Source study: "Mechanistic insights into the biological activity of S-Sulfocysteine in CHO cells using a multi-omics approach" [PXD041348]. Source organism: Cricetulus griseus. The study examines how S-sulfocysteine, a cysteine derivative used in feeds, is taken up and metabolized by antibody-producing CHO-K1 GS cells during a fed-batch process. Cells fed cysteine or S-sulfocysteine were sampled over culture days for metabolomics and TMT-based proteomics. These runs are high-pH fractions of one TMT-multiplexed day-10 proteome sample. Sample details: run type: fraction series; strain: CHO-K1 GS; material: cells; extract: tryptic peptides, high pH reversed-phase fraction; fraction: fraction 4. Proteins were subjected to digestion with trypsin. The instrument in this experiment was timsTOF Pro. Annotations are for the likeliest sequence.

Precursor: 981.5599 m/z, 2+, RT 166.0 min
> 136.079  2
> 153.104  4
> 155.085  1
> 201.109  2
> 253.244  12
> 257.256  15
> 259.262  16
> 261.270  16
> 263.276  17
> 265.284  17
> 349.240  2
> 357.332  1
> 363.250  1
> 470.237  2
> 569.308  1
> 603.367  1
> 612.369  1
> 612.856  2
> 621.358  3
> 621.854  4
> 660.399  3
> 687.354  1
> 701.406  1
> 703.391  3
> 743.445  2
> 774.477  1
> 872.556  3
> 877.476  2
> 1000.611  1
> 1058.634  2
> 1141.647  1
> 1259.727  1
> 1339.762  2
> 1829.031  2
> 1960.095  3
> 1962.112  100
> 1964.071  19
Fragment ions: 703.39 = y7, 877.48 = b5, 1259.73 = b9, 1962.11 = p
Match: (tmtpro)-LC(cam)LADGILVPGGFGIR (60%); alternatively another sequence or form (40%)
Measured neutral mass: 1961.105 Da